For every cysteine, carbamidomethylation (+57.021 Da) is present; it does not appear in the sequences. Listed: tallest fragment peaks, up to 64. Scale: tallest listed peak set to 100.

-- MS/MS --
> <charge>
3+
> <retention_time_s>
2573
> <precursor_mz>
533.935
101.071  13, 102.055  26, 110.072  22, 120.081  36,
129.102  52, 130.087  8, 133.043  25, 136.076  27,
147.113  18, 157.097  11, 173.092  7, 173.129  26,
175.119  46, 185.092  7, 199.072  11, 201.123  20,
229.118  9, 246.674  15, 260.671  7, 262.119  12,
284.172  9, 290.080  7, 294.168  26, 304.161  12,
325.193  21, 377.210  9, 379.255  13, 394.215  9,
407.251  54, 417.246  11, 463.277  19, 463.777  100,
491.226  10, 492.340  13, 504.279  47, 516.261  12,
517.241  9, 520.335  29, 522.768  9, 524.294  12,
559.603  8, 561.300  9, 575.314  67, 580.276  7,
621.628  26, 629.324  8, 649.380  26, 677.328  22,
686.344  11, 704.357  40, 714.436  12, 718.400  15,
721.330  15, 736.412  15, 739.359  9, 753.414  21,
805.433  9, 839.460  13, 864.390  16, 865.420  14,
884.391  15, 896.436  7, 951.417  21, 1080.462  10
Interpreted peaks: y1 +R at 175.12; y2 +E at 304.16; y3 +L at 417.25; y4 +S at 504.28; y5 +A at 575.31; y6 +E at 704.36; y7 +C at 864.39; y8 +S at 951.42; y9 +E at 1080.46; b2 +RH at 294.17; b3 +I at 407.25; b4 +I at 520.34; b4++ at 260.67; b5 +E at 649.38; b5++ at 325.19; b6 +S at 736.41; b7 +C at 896.44; y6-H2O at 686.34; b6-H2O at 718.40; a3 at 379.26; a4 at 492.34; SL-CO internal at 173.13; SL internal at 201.12; CE internal at 290.08; Imm-E at 102.06; Imm-H at 110.07; Imm-C(cam) at 133.04
Potential peptides: {"RHIIESCEASLER": "99%"}
Theoretical neutral mass: 1598.7835 Da
Precursor neutral mass: 1598.783 Da

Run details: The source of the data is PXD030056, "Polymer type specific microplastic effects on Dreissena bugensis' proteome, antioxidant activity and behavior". Sample from Dreissena rostriformis bugensis. Sample conditions: material: digestive gland. Protein cleavage by trypsin. The measurements were made on Q Exactive HF-X.